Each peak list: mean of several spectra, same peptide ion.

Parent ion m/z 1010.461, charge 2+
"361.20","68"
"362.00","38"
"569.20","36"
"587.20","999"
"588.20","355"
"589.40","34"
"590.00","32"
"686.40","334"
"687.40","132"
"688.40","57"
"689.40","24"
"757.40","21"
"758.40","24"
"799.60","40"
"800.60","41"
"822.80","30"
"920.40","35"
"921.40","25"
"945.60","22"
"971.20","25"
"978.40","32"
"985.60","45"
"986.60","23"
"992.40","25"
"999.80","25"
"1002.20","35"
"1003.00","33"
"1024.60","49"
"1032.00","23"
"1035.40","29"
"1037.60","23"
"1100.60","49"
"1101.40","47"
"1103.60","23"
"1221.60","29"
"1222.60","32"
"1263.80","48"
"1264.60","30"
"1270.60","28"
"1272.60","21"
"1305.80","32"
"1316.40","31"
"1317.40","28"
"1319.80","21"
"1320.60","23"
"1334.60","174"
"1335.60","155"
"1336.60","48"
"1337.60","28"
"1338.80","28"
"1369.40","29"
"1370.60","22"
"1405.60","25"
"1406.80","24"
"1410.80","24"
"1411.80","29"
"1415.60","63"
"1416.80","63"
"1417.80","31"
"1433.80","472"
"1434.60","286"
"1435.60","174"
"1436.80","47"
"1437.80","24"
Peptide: M[Oxidation]YEVAFYDWLVPEGER - 99%
Backbone bonds with an ion: 8 of 15; Order taken from the database: M1-A5, P12-E13, G14-R16
Labelled peaks:
y5+	587.20
b11+	1433.80
y5+ iso1	588.20
y6+	686.40
b10+	1334.60
b10+ iso1	1335.60
y6+ iso1	687.40
y3+	361.20
b11-H2O+	1415.60
y9+	1100.60
y10+	1263.80
y8+	985.60
y7+	799.60
b7+	920.40
b8+	1035.40
b9+	1221.60
b7+ iso1	921.40
y11+	1410.80
y8+ iso1	986.60
b6+	757.40

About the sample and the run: The sample analysed here came from Danio rerio. How were the ions fragmented? By CID. Fragments were measured at unit resolution, so match them within 0.5 m/z.